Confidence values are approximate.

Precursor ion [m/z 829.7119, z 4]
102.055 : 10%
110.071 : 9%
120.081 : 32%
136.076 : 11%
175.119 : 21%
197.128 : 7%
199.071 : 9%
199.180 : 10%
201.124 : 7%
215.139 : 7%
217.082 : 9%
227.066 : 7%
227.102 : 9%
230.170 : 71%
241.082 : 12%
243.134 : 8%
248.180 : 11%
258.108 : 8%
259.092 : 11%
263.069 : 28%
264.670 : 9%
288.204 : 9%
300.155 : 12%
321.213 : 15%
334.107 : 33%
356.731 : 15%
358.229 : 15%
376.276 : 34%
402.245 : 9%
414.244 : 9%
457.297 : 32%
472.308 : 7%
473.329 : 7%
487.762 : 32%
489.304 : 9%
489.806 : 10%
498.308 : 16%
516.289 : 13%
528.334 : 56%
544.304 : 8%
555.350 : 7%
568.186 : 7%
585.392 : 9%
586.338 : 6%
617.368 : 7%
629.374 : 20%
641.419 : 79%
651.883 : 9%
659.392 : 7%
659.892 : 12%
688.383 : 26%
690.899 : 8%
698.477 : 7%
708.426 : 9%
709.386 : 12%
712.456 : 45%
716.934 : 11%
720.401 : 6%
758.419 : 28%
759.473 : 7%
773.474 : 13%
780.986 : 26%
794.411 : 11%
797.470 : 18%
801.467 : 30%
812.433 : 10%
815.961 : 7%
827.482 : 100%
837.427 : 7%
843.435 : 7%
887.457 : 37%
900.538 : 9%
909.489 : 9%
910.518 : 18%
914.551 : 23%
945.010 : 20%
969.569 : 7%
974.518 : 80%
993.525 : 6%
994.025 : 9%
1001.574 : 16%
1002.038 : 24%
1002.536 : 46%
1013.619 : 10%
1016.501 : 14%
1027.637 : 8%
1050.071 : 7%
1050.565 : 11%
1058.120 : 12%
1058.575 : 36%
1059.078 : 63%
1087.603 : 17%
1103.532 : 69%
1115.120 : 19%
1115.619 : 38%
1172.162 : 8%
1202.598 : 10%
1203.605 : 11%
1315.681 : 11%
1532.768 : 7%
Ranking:
1. (tmt)-QVALADM(ox)ILINK(tmt)TDLVSEEELNNLR (near certain)
Chemical formula: C138[13C]8H249N35[15N]2O47S; Bond coverage: 22 of 24; From protein: Zinc-regulated GTPase metalloprotein activator 1 (Zng1, Q8VEH6); Observed mass: 3314.818 Da; Residues the ladder does not order: K12-D14
Interpreted peaks: 102.055: immonium E | 175.119: y1 | 199.071: int TD-H2O | 215.139: int EL-CO | 217.082: int TD | 230.170: intact tag | 241.082: int EE-H2O | 243.134: int EL | 259.092: int EE | 263.069: int DM(ox) | 288.204: y2 | 300.155: int LAD | 334.107: int ADM(ox) | 358.229: b1 | 402.245: y3 | 457.297: b2 | 472.308: int NK(tmt) | 516.289: y4 | 528.334: b3 | 585.392: int INK(tmt) | 629.374: y5 | 641.419: b4 | 688.383: int NK(tmt)TD | 698.477: int LINK(tmt) | 712.456: b5 | 758.419: y6 | 827.482: b6 | 887.457: y7 | 910.518: b7-CH4SO | 945.010: y14(2+) | 974.518: b7 | 993.525: y15-NH3(2+) | 994.025: y15-NH3(2+) M+1 | 1002.038: y15(2+) | 1002.536: y15(2+) M+1 | 1016.501: y8 | 1050.071: y16-NH3(2+) | 1050.565: y16-NH3(2+) M+1 | 1058.575: y16(2+) | 1059.078: y16(2+) M+1 | 1087.603: b8 | 1103.532: y9 | 1115.120: y17(2+) | 1115.619: y17(2+) M+1 | 1202.598: y10 | 1203.605: y10 M+1 | 1315.681: y11

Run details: This sample is of Mus musculus origin. The study asks how the natural compound Corylin delays aging in mice, using proteome, phosphoproteome and lysine acetylome profiling of quadriceps, kidney and liver from male and female mice. Young, aged, and aged Corylin-treated mice are compared, with samples multiplexed by TMT 10-plex labeling alongside a pooled reference channel. These runs are the phosphoproteome part. Sample conditions: strain: C57BL/6J; material: quadriceps muscle; extract: TiO2 phosphopeptide enrichment (acetyl-lysine flow-through); sex: male; mixed groups: young, aged, aged + Corylin, pooled reference. Digested with trypsin. Acquired on Orbitrap Fusion Lumos.